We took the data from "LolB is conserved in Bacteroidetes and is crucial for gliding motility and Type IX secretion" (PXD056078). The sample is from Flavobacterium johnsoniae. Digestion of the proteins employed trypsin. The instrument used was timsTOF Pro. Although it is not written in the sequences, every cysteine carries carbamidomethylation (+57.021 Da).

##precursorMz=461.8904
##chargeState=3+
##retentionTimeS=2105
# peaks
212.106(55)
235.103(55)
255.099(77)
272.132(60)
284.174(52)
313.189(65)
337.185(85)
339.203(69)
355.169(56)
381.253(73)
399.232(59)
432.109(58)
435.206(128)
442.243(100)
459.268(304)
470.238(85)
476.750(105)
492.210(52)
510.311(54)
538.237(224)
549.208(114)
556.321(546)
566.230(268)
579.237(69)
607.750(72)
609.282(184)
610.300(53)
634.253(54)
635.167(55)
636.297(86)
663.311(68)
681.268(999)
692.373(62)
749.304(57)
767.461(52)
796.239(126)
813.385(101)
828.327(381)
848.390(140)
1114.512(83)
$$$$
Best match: RDYMDFPNLGR
Posterior probability: 99%
Modifications: none
Chemical formula: C60H90N18O18S
Theoretical neutral mass: 1382.6401 Da
Precursor error: +6.7 ppm
Matched intensity: 54%
Bond coverage: 6 of 10
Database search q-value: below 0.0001
From protein: Polyphosphate kinase (ppk, A0A1M5IBI1)
Position in protein: 296-306
Species: Flavobacterium johnsoniae
Observed mass: 1382.649 Da
Order not shown by the fragments: R1-D2, N8-R11
Explained peaks: 272.132 = b2, 435.206 = b3, 442.243 = y4-NH3, 459.268 = y4, 549.208 = b4-NH3, 556.321 = y5, 566.230 = b4, 681.268 = b5, 828.327 = b6